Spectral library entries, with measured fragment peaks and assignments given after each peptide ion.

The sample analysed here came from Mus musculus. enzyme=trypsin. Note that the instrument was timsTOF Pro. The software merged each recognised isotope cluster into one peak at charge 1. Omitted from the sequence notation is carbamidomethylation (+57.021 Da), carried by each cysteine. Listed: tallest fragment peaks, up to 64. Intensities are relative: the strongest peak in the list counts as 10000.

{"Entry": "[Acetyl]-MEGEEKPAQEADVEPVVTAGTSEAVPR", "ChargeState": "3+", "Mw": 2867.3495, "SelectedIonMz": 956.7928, "msms": [[297.183,1223],[344.147,859,"internal DVE"],[354.223,726],[360.125,1108,"b3"],[379.242,858],[380.232,1326],[398.248,811],[427.145,1250],[441.165,821],[443.282,1375],[445.150,1372],[499.720,925],[535.739,1104],[555.240,922],[571.311,1498,"y5"],[572.313,1539],[612.257,1231],[613.261,1329,"b11-NH3^2"],[618.265,755],[633.858,821],[634.284,887],[658.359,1700,"y6"],[670.282,2118,"b12-H2O^2"],[673.280,810],[706.311,1144],[707.329,869],[711.403,724],[712.324,943],[741.363,1155],[746.307,764,"b6"],[747.312,820],[759.406,1890,"y7"],[784.332,764,"b14-H2O^2"],[785.836,992],[798.398,1672,"y8-H2O"],[809.350,859],[816.418,10000,"y8"],[816.554,820],[842.366,840],[869.417,1907],[887.472,4368,"y9"],[888.458,2810],[939.956,773],[948.514,715],[950.783,964,"prec-H2O^3"],[988.519,2323,"y10"],[991.948,782],[1018.987,926],[1053.047,1021,"y21-H2O^2"],[1055.449,1243],[1087.580,6880,"y11"],[1185.509,2139],[1186.645,782,"y12"],[1283.686,2581],[1283.703,4148,"y13"],[1287.700,715],[1357.554,3289,"b12"],[1364.715,764],[1412.753,2195,"y14"],[1443.035,2432],[1456.625,851,"b13"],[1457.627,3730],[1586.691,1028],[1915.995,973]]}
Reliability: 99%